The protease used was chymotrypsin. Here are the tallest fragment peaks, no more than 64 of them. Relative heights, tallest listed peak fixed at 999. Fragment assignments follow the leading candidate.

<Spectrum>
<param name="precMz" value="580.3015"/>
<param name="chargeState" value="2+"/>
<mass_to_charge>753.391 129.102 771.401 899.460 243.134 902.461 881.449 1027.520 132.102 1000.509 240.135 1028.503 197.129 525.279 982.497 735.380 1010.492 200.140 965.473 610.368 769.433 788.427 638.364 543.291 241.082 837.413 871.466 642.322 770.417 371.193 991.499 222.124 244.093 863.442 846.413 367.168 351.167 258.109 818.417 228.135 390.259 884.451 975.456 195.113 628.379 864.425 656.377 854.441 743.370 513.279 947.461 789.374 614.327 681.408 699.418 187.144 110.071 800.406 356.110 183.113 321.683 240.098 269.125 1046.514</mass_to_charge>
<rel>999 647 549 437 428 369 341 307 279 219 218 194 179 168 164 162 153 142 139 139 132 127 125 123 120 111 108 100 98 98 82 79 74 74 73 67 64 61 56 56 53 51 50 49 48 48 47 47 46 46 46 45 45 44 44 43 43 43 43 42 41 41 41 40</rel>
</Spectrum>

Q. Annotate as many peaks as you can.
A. 132.102 [y(1)] | 902.461 [y(7)] | 543.291 [b(4)] | 656.377 [b(5)] | 771.401 [b(6)] | 899.460 [b(7)] | 1028.503 [b(8)] | 243.134 [y(2)-H2O] | 371.193 [y(3)-H2O] | 884.451 [y(7)-H2O] | 240.135 [b(2)-H2O] | 525.279 [b(4)-H2O] | 638.364 [b(5)-H2O] | 753.391 [b(6)-H2O] | 881.449 [b(7)-H2O] | 1010.492 [b(8)-H2O] | 628.379 [a(5)] | 871.466 [a(7)] | 1000.509 [a(8)] | 240.098 [int QE-H2O] | 244.093 [int DQ] | 258.109 [int QE] | 513.279 [int RLDQ]

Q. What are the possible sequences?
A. EKERLDQEL
Est. probability: 0.99

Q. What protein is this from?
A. Small ribosomal subunit protein uS4 (rps-9, Q20228), residues 20 to 28.